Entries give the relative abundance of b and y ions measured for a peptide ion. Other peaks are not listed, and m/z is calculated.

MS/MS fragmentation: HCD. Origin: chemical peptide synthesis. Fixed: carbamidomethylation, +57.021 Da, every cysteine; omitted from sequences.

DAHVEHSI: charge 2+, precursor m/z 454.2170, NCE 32
110.071=100 Imm-H
132.102=19 y(1)
187.071=7 b(2)
219.134=52 y(2)
324.130=71 b(3)
345.154=65 b(6) 2+
356.193=23 y(3)
361.185=49 y(6) 2+
388.670=36 b(7) 2+
396.704=12 y(7) 2+
423.199=26 b(4)
485.235=13 y(4)
552.241=61 b(5)
584.304=23 y(5)
689.300=17 b(6)
721.363=12 y(6)
776.332=6 b(7)

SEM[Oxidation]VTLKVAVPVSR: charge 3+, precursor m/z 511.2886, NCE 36
175.119=11 y(1)
217.082=12 b(2)
229.640=22 y(4) 2+
262.151=9 y(2)
361.219=12 y(3)
364.117=10 b(3)
428.274=4 y(8) 2+
458.272=100 y(4)
463.186=3 b(4)
535.340=2 y(10) 2+
557.341=17 y(5)
564.233=3 b(5)
584.874=2 y(11) 2+
628.378=37 y(6)
658.392=4 y(12) 2+
677.317=5 b(6)
727.446=27 y(7)
855.541=11 y(8)
904.481=4 b(8)
968.625=3 y(9)
975.518=4 b(9)
1069.673=4 y(10)

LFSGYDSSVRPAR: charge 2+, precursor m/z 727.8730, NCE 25
175.119=14 y(1)
261.160=12 b(2)
343.209=18 y(3)
386.725=100 y(7) 2+
554.281=8 y(10) 2+
568.277=5 b(5)
597.797=23 y(11) 2+
671.331=6 y(12) 2+
683.304=24 b(6)
772.442=27 y(7)
1112.537=15 b(10)
1194.586=6 y(11)
1280.627=16 b(12)

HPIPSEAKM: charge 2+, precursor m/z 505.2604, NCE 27
150.058=13 y(1)
235.119=43 b(2)
278.153=26 y(2)
331.663=4 y(6) 2+
348.203=26 b(3)
349.190=30 y(3)
430.735=9 b(8) 2+
436.731=30 y(8) 2+
661.330=43 b(6)
662.318=100 y(6)
732.367=100 b(7)
775.402=22 y(7)
860.462=13 b(8)
872.455=74 y(8)

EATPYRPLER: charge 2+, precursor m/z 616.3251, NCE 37
175.119=100 y(1)
201.087=48 b(2)
302.135=7 b(3)
304.162=5 y(2)
335.703=3 y(5) 2+
465.761=35 y(7) 2+
514.298=68 y(4)
516.285=9 y(8) 2+
551.804=50 y(9) 2+
670.399=2 y(5)
718.352=10 b(6)
928.489=9 b(8)
930.516=11 y(7)
1057.531=33 b(9)

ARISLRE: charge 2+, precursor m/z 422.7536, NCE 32
148.060=16 y(1)
228.146=25 b(2)
304.162=5 y(2)
341.230=4 b(3)
349.227=30 b(6) 2+
387.235=4 y(6) 2+
417.246=10 y(3)
428.262=29 b(4)
504.278=63 y(4)
541.346=41 b(5)
617.362=100 y(5)

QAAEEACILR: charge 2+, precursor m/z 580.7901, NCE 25
175.119=26 y(1)
200.103=41 b(2)
271.140=18 b(3)
288.203=31 y(2)
316.681=2 y(5) 2+
381.202=2 y(6) 2+
400.183=7 b(4)
401.287=24 y(3)
445.724=9 y(7) 2+
481.242=14 y(8) 2+
516.761=2 y(9) 2+
529.225=4 b(5)
561.318=66 y(4)
600.262=6 b(6)
632.355=100 y(5)
761.397=92 y(6)
890.440=43 y(7)
961.477=74 y(8)
986.461=1 b(9)
1032.514=13 y(9)

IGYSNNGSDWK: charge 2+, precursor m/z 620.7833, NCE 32
147.113=18 y(1)
171.113=26 b(2)
333.192=61 y(2)
334.176=8 b(3)
421.208=4 b(4)
448.219=11 y(3)
454.199=3 y(8) 2+
535.251=11 y(4)
535.731=9 y(9) 2+
592.273=32 y(5)
706.315=28 y(6)
793.348=3 b(8)
820.358=38 y(7)
907.390=99 y(8)
1070.454=30 y(9)
1127.475=100 y(10)